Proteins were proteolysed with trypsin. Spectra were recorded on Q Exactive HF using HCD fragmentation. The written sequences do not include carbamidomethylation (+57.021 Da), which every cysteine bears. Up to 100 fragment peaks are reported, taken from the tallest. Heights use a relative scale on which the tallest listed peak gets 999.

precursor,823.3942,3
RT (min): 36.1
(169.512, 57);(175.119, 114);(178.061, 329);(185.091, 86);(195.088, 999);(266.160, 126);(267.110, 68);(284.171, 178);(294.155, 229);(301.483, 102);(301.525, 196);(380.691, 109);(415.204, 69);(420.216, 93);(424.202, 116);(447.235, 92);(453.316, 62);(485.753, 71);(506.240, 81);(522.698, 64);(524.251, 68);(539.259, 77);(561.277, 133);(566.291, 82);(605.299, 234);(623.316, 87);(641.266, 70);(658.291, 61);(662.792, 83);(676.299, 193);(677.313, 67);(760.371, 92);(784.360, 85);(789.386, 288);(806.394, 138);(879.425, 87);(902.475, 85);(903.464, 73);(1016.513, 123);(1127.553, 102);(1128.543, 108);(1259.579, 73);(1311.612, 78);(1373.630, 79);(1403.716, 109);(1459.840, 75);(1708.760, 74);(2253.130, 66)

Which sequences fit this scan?
GHVETVHSFTNDQNLLDNYHK [very strong, 99%]

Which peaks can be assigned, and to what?
195.088: b2
789.386: y6
605.299: b6-18
294.155: b3
676.299: y5
284.171: y2
561.277: y4
266.160: a3
1016.513: y8
424.202: b8^2
380.691: b7^2
1128.543: y19-18^2
1127.553: y9-17
447.235: y3
760.371: b7
623.316: b6
902.475: y7
662.792: b12^2
506.240: b5-18
1373.630: y11
539.259: b10-18^2
1708.760: y14
1259.579: y10
415.204: b8-18^2
524.251: b5
658.291: y5-18